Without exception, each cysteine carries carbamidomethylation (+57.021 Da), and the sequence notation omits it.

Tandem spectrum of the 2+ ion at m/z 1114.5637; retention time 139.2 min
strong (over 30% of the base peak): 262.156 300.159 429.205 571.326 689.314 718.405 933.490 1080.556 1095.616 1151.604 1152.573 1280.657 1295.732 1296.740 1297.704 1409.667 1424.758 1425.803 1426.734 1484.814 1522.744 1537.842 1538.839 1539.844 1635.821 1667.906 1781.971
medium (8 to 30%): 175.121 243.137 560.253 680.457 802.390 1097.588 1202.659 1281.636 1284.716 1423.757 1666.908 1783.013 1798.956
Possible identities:
1) YVSNELLEEAFSQFGPIER (90%)
PTMs: none; Formula: C101H150N24O33; Explained intensity: 34%; Bond coverage: 10 of 18; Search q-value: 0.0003; From protein: Splicing factor, proline- and glutamine-rich (SFPQ, P23246); Species: Homo sapiens; Peptide ends: one end was not made by the enzyme
Ion assignments: y1 = 175.121; y5 = 571.326; b6-NH3 = 689.314; y6 = 718.405; b7-NH3 = 802.390; y8 = 933.490; y9 = 1080.556; y10 = 1151.604; y11 = 1280.657; y12 = 1409.667; y13 = 1522.744; y14 = 1635.821

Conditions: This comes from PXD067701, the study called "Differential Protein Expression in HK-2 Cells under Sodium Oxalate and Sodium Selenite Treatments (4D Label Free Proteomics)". The specimen is from Homo sapiens. Conditions of this sample: strain: HK-2; material: cells. Proteolytic enzyme: trypsin. The peptide ions were fragmented by HCD; the mass spectrometer was Q Exactive.